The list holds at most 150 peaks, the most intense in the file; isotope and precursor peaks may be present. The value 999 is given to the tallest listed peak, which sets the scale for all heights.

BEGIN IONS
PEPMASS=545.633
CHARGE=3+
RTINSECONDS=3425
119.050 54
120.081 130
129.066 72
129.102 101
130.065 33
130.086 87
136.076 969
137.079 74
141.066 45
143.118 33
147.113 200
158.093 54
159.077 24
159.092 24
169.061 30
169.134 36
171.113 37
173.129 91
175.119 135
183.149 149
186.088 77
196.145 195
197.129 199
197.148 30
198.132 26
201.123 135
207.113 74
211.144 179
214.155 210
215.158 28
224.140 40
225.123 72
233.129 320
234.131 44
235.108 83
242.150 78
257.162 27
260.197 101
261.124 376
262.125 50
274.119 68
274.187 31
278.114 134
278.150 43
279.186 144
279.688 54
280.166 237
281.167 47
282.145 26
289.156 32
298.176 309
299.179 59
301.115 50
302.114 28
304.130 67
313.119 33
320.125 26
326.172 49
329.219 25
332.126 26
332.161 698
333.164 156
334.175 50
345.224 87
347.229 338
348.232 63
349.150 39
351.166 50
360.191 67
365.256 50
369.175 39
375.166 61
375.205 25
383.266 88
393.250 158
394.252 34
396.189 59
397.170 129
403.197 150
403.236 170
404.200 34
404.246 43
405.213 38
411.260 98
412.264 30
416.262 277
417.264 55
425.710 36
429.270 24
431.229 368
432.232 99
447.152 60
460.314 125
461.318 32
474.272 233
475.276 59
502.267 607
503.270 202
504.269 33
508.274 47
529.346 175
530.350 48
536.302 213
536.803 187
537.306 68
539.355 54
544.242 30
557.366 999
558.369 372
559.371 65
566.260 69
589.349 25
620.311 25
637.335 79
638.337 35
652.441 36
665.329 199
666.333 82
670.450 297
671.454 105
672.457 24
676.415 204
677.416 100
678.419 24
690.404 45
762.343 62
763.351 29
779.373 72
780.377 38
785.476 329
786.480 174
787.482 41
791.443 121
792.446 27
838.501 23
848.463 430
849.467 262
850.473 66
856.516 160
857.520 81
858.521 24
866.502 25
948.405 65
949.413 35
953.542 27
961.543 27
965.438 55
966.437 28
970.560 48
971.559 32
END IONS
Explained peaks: 557.37 = y5 | 136.08 = immonium Y | 332.16 = b3 | 502.27 = b5 | 261.12 = b2 | 558.37 = y5 13C | 431.23 = b4 | 347.23 = y3 | 785.48 = y7 | 233.13 = a2 | 298.18 = int PLS | 670.45 = y6 | 280.17 = int PLS-H2O | 474.27 = a5 | 503.27 = b5 13C | 147.11 = y1 | 665.33 = b6 | 211.14 = int LP | 786.48 = y7 13C | 403.24 = a4 | 856.52 = y8 | 333.16 = b3 13C | 183.15 = int LP-CO | 279.19 = y5++ | 201.12 = int LS | 278.11 = int YN | 460.31 = y4 | 671.45 = y6 13C | 260.20 = y2 | 129.10 = y1-H2O | 432.23 = b4 13C | 411.26 = int LPLS | 173.13 = int LS-CO | 130.09 = y1-NH3 | 235.11 = int YA | 666.33 = b6 13C | 857.52 = y8 13C | 637.34 = a6 | 242.15 = int AVA | 186.09 = int NA | 137.08 = immonium Y 13C | 207.11 = int YA-CO | 779.37 = b7 | 948.41 = b9-NH3 | 559.37 = y5 13C2 | 348.23 = y3 13C | 762.34 = b7-NH3 | 299.18 = int PLS 13C | 475.28 = a5 13C | 965.44 = b9 | 539.36 = y5-H2O | 279.69 = y5++ 13C | 158.09 = int NA-CO | 262.13 = b2 13C | 334.18 = int YAV | 301.12 = int NAD | 326.17 = int DLP | 970.56 = y9 | 281.17 = int PLS-H2O 13C | 234.13 = a2 13C | 787.48 = y7 13C2 | 349.15 = int AYN | 405.21 = int YAVA | 780.38 = b7 13C | 171.11 = int AV | 652.44 = y6-H2O | 638.34 = a6 13C | 949.41 = b9-NH3 13C | 143.12 = int AV-CO | 504.27 = b5 13C2 | 971.56 = y9 13C | 461.32 = y4 13C | 412.26 = int LPLS 13C | 763.35 = b7-NH3 13C | 966.44 = b9 13C | 329.22 = y3-H2O | 672.46 = y6 13C2 | 858.52 = y8 13C2 | 838.50 = y8-H2O
Candidate peptides: {"PYAVAYNADLPLSIK": "99%"}
PTMs: none
Intensity explained: 67%
Order not shown by the fragments: P1-Y2

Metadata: Digestion of the proteins employed trypsin. Tandem mass spectra were obtained by HCD.